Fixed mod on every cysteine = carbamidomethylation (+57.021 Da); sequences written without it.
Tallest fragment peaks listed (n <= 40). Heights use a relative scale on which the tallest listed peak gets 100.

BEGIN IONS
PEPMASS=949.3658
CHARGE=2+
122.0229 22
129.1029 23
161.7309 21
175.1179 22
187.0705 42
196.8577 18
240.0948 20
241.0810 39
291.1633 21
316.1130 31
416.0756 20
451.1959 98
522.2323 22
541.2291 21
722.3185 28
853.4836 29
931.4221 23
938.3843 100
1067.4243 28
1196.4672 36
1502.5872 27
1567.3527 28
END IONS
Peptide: DAEEEQEESEEAACGSK
Estimated probability: 99%
PTMs: only the fixed ones
Elemental formula: C72H112N20O38S
Theoretical neutral mass: 1896.7167 Da
Precursor mass error: +0.2 ppm
Share of listed intensity explained: 60%
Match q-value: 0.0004
From protein: Activator of basal transcription 1 (ABT1, Q9ULW3)
Protein positions: 24-40
Species: Homo sapiens
Residues whose order the peaks leave open: D1-A2, E4-Q6, S9-E10, E11-A12, G15-K17
Fragment matches: 291.1633 y3 | 451.1959 y4 | 522.2323 y5 | 722.3185 y7 | 938.3843 y9 | 1067.4243 y10 | 1196.4672 y11 | 187.0705 b2 | 316.1130 b3 | 129.1029 y1-H2O

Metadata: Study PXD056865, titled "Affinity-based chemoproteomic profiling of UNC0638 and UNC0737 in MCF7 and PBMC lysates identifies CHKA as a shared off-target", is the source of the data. The sample originates from Homo sapiens. Affinity-based chemoproteomics was used to find protein targets of the G9a/GLP inhibitor UNC0638 and its inactive control UNC0737. A biotinylated UNC0638 analogue on streptavidin beads enriched binders from MCF7 or PBMC lysates pre-incubated with DMSO, UNC0638 or UNC0737 as competitors. Sample details: strain: peripheral blood mononuclear cells; material: whole cell lysate; extract: affinity pull-down on immobilised UNC0965 (biotinylated UNC0638). Protein cleavage by trypsin. Spectrometer: Q Exactive. Fragments with a clear isotope pattern were recalculated as singly charged ions.